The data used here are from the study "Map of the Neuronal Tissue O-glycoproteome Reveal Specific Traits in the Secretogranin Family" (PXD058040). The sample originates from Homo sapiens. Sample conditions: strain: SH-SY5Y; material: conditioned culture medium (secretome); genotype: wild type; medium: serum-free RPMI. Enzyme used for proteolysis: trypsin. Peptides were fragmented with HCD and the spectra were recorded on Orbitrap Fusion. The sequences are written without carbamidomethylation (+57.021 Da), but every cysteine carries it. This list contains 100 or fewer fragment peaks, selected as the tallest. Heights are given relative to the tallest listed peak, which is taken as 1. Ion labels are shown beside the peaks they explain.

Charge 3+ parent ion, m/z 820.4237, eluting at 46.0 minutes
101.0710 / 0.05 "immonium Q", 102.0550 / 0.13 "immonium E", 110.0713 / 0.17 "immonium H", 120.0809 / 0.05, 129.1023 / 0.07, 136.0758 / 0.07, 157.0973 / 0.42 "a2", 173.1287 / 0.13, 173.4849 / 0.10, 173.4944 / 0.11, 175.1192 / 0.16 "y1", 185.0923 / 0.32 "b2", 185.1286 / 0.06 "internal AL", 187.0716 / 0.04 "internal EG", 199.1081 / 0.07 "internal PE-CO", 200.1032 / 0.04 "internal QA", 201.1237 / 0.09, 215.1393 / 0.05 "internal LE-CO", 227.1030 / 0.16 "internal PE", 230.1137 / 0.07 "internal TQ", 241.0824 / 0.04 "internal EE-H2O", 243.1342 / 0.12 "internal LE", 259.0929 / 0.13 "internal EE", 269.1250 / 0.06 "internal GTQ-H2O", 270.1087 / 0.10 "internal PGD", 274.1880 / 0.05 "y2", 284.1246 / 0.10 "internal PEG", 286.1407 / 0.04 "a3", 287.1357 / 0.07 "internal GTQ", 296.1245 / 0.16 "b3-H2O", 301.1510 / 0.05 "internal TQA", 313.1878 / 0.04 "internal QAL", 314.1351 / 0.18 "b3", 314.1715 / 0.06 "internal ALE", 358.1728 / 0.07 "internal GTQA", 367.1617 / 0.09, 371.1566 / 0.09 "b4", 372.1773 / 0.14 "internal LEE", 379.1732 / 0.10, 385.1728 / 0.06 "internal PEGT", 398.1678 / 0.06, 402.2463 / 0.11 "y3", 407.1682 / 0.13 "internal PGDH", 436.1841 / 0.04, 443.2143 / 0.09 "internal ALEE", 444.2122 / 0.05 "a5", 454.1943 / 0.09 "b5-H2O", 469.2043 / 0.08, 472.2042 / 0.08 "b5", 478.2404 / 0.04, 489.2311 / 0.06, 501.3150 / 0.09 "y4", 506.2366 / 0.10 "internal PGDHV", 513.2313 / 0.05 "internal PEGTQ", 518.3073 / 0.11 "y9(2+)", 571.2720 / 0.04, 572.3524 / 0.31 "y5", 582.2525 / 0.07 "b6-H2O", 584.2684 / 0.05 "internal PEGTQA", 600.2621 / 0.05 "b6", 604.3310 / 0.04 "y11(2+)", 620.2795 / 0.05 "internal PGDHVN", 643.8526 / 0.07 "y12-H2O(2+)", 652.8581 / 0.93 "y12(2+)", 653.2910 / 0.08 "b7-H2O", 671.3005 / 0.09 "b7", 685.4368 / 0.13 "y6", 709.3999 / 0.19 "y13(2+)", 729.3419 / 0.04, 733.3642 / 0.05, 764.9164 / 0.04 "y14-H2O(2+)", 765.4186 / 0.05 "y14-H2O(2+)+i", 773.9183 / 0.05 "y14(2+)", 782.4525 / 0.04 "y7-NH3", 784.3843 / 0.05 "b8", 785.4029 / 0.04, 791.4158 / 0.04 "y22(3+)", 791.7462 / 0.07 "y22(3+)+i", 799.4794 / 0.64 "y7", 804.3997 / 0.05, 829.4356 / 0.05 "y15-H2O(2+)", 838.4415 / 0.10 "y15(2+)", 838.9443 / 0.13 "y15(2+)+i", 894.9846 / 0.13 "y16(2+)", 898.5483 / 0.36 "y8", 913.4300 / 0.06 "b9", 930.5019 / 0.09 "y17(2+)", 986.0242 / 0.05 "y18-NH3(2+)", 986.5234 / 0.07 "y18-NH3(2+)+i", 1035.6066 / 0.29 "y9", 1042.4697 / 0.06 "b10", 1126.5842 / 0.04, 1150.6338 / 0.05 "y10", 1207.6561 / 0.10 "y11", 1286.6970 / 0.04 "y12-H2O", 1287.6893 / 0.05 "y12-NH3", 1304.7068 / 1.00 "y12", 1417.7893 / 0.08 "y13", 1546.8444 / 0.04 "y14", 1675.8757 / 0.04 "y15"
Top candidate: SPEGTQALEELPGDHVNIAVQVR [confident]
Formula: C105H171N31O37
Calculated mass: 2458.2452 Da
Explained intensity: 88%
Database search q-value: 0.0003
From protein: Insulin-like growth factor-binding protein-like 1 (IGFBPL1, Q8WX77)
Residues: 194-216
Protein's organism: Homo sapiens
Neutral mass: 2458.249 Da
Order not fixed by the main ion series: none